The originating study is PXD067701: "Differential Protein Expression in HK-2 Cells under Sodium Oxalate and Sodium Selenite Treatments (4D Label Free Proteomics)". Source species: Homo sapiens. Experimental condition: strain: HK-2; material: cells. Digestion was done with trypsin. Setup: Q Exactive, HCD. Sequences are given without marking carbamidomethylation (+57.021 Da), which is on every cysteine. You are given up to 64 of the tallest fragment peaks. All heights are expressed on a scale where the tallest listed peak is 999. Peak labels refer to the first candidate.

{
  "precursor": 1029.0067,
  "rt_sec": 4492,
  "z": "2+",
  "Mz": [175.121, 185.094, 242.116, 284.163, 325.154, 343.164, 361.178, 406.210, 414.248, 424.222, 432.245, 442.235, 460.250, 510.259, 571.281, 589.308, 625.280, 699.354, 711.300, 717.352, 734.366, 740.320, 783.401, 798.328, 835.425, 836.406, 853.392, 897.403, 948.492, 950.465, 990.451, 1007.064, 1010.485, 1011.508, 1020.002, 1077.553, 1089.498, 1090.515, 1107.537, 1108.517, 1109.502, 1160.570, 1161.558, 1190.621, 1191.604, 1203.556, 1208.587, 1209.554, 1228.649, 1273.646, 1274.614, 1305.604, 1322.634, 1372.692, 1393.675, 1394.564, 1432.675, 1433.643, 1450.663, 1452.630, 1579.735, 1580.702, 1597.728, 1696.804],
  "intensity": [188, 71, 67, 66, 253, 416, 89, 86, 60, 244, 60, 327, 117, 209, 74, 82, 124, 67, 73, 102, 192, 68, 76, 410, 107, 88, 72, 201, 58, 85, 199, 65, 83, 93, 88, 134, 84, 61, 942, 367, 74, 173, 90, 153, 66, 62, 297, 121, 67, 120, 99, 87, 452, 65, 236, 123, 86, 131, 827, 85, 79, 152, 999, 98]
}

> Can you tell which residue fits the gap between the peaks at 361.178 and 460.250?
Observed difference: 99.072. Matching residue: valine (V). Residue mass: 99.068.

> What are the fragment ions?
  175.121 y1
  242.116 b3-H2O
  343.164 b4-H2O
  361.178 b4
  442.235 b5-H2O
  460.250 b5
  589.308 b6-H2O
  711.300 y5
  717.352 b8-H2O
  798.328 y6
  897.403 y7
  950.465 b10
  1010.485 y8
  1020.002 parent-H2O++
  1090.515 y9-NH3
  1107.537 y9
  1208.587 y10
  1305.604 y11-NH3
  1322.634 y11
  1393.675 y12
  1432.675 y13-H2O
  1433.643 y13-NH3
  1450.663 y13
  1579.735 y14-H2O
  1580.702 y14-NH3
  1597.728 y14
  1696.804 y15

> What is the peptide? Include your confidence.
1) SATTVFGANTPIVSCNFDR - confident